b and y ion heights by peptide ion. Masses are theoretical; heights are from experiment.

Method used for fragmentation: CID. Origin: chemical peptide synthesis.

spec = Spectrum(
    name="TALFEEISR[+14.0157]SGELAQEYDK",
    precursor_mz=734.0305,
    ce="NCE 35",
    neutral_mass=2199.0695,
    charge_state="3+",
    peaks=[(262.140,6,"y2"),(286.176,6,"b3"),(377.174,1,"y6(2+)"),(425.203,13,"y3"),(433.245,11,"b4"),(498.238,3,"y8(2+)"),(526.748,2,"y9(2+)"),(531.285,23,"b9(2+)"),(554.246,18,"y4"),(562.287,5,"b5"),(570.264,4,"y10(2+)"),(574.801,13,"b10(2+)"),(603.312,11,"b11(2+)"),(655.323,19,"y11(2+)"),(667.833,100,"b12(2+)"),(682.304,53,"y5"),(691.330,8,"b6"),(698.839,25,"y12(2+)"),(724.375,55,"b13(2+)"),(753.341,75,"y6"),(755.381,15,"y13(2+)"),(759.894,33,"b14(2+)"),(804.414,7,"b7"),(819.902,11,"y14(2+)"),(823.923,18,"b15(2+)"),(866.425,38,"y7"),(884.423,42,"y15(2+)"),(888.444,28,"b16(2+)"),(891.446,6,"b8"),(957.958,68,"y16(2+)"),(969.976,30,"b17(2+)"),(995.468,14,"y8"),(1014.500,65,"y17(2+)"),(1027.489,36,"b18(2+)"),(1050.018,2,"y18(2+)"),(1052.490,14,"y9"),(1061.563,21,"b9"),(1139.521,39,"y10"),(1148.595,5,"b10"),(1205.616,3,"b11"),(1334.659,10,"b12"),(1447.743,2,"b13"),(1518.780,3,"b14")]
)

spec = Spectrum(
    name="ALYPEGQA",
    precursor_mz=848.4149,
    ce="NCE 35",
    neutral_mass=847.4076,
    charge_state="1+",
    peaks=[(501.230,100,"y5"),(574.287,3,"b5"),(631.309,6,"b6"),(664.294,30,"y6"),(759.367,29,"b7")]
)

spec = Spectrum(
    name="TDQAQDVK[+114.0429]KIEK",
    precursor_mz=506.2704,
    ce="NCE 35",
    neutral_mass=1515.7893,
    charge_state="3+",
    peaks=[(217.082,19,"b2"),(276.155,1,"y2"),(345.140,4,"b3"),(380.240,2,"y5(2+)"),(389.239,1,"y3"),(416.178,3,"b4"),(429.774,12,"y6(2+)"),(487.287,10,"y7(2+)"),(500.738,20,"b8(2+)"),(517.334,1,"y4"),(551.317,13,"y8(2+)"),(586.835,48,"y9(2+)"),(621.328,2,"b10(2+)"),(650.865,100,"y10(2+)"),(659.263,7,"b6"),(685.849,4,"b11(2+)"),(708.378,32,"y11(2+)"),(759.472,2,"y5")]
)

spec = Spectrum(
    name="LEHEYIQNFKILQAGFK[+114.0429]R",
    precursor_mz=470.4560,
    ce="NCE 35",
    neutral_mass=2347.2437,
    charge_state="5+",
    peaks=[(175.119,3,"y1"),(243.134,4,"b2"),(282.666,9,"y3(2+)"),(311.177,8,"y4(2+)"),(311.847,1,"y7(3+)"),(336.653,2,"b5(2+)"),(346.696,9,"y5(2+)"),(349.542,1,"y8(3+)"),(380.193,7,"b3"),(393.195,5,"b6(2+)"),(410.725,2,"y6(2+)"),(417.257,18,"y2"),(434.887,4,"b10(3+)"),(441.263,10,"y10(3+)"),(457.224,10,"b7(2+)"),(479.277,3,"y11(3+)"),(509.235,3,"b4"),(510.277,9,"b12(3+)"),(514.246,5,"b8(2+)"),(521.963,15,"y12(3+)"),(523.809,3,"y8(2+)"),(552.963,19,"b13(3+)"),(559.658,100,"y13(3+)"),(564.325,22,"y3"),(576.642,6,"b14(3+)"),(587.856,15,"y9(2+)"),(595.649,3,"b15(3+)"),(614.012,6,"y14(3+)"),(621.347,20,"y4"),(651.828,3,"b10(2+)"),(657.027,2,"y15(3+)"),(661.391,3,"y10(2+)"),(672.299,9,"b5"),(692.384,10,"y5"),(702.713,2,"y16(3+)"),(708.370,15,"b11(2+)"),(718.412,4,"y11(2+)"),(745.727,2,"y17(3+)"),(764.912,8,"b12(2+)"),(785.383,5,"b6"),(820.442,1,"y6"),(828.941,6,"b13(2+)"),(913.441,2,"b7")]
)

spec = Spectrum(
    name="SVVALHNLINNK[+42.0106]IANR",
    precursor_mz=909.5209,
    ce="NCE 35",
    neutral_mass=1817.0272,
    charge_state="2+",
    peaks=[(286.176,5,"b3"),(289.162,5,"y2"),(357.213,9,"b4"),(360.199,21,"y3"),(470.297,7,"b5"),(473.283,16,"y4"),(474.287,3,"b9(2+)"),(549.325,5,"y9(2+)"),(606.346,2,"y10(2+)"),(607.356,29,"b6"),(643.389,14,"y5"),(673.383,3,"b12(2+)"),(674.876,58,"y11(2+)"),(721.399,27,"b7"),(729.925,1,"b13(2+)"),(731.418,20,"y12(2+)"),(757.432,23,"y6"),(766.936,38,"y13(2+)"),(816.471,41,"y14(2+)"),(822.465,3,"b15(2+)"),(834.483,36,"b8"),(866.005,4,"y15(2+)"),(871.474,80,"y7"),(947.567,31,"b9"),(984.559,61,"y8"),(1061.610,12,"b10"),(1097.643,48,"y9"),(1175.653,8,"b11"),(1211.686,100,"y10"),(1345.759,12,"b12"),(1348.744,72,"y11"),(1458.843,25,"b13"),(1461.828,11,"y12"),(1529.880,9,"b14"),(1532.866,4,"y13"),(1643.923,8,"b15")]
)

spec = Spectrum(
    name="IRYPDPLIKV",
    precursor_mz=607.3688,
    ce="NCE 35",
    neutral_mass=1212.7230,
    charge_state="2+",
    peaks=[(246.181,11,"y2"),(359.265,4,"y3"),(428.240,3,"b7(2+)"),(433.256,2,"b3"),(472.349,2,"y4"),(484.782,4,"b8(2+)"),(548.829,4,"b9(2+)"),(569.402,83,"y5"),(645.336,100,"b5"),(742.388,2,"b6"),(855.472,17,"b7"),(944.545,2,"y8"),(968.556,46,"b8")]
)